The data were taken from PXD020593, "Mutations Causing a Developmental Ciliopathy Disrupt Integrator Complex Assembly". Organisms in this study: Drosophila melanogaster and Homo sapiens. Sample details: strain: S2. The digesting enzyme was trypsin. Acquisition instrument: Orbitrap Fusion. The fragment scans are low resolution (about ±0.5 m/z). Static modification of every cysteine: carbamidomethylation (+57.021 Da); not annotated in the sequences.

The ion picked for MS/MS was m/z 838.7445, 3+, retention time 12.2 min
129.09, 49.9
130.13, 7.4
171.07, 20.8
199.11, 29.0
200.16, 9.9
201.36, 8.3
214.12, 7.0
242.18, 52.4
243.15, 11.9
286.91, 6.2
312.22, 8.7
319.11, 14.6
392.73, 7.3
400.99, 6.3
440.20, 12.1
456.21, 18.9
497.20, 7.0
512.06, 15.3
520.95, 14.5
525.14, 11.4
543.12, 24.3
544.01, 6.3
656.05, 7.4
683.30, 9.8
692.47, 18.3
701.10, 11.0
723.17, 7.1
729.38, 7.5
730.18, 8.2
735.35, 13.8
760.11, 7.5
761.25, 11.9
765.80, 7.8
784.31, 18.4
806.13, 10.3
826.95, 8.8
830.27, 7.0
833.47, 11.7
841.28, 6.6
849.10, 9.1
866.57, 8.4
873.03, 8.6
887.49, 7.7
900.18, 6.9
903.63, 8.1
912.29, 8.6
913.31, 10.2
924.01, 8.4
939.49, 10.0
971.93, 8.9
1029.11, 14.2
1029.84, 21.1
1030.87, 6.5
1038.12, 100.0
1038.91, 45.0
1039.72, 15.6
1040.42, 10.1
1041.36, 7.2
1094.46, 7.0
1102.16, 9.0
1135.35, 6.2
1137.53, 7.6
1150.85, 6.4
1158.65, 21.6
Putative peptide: VVLKPTSN(+0.98)GSSSSGGDQQQLSHSGR
Probability correct: 0.75
Next best: something unlisted, 0.25
Annotation:
y3: 319.11
y4: 456.21
y5: 543.12
y7: 784.31
y7^2: 392.73
y8: 912.29
y9: 1040.42
y9^2: 520.95
y15^2: 765.80
y21^2: 1038.12
y21^3: 692.47
y22^2: 1102.16
b2: 199.11
b3: 312.22
b4: 440.20
y2-H2O: 214.12
y5-H2O: 525.14
y10-H2O: 1137.53
y21-H2O^2: 1029.11
a2: 171.07
b21^2 or y21-NH3^2: 1029.84
y23^2 or b12: 1158.65
y5 13C: 544.01
y9 13C: 1041.36